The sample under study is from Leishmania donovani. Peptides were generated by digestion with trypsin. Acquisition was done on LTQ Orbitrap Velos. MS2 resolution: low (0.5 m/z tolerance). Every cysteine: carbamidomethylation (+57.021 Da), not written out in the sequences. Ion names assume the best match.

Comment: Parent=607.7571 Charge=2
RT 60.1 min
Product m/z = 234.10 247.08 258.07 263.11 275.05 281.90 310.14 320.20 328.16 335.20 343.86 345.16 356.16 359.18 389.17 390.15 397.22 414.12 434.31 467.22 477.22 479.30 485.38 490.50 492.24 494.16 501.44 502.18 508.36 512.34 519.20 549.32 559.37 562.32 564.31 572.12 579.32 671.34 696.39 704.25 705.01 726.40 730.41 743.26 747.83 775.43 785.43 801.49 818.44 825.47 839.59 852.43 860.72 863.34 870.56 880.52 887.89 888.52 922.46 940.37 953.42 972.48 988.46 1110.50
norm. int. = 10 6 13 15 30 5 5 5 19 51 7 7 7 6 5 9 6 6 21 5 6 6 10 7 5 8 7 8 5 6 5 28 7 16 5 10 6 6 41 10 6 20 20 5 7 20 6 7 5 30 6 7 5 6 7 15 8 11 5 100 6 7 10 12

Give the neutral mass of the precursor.
1213.500 Da, calculated as (m/z − 1.00728) × 2.

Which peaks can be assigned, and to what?
234.10 is y2, 335.20 is y3, 434.31 is y4, 549.32 is y5, 696.39 is y6, 825.47 is y7, 940.37 is y8, 275.05 is b2, 390.15 is b3, 519.20 is b4, 922.46 is y8-H2O, 258.07 is b2-NH3, 502.18 is b4-NH3, 863.34 is b7-NH3, 247.08 is a2, 953.42 is a8

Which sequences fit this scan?
NCDEFDVTSK, 99%

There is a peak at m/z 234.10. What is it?
m/z 234.10 = y2; the last 2 residues (SK), charge 1+.

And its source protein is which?
Aconitate hydratase (CGC21_3280, E9BDN2), residues 62 to 71; it is shared, with other genes numbering 5.

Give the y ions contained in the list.
y2, y3, y4, y5, y6, y7 and y8.

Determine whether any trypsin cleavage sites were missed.
Missed sites: 0.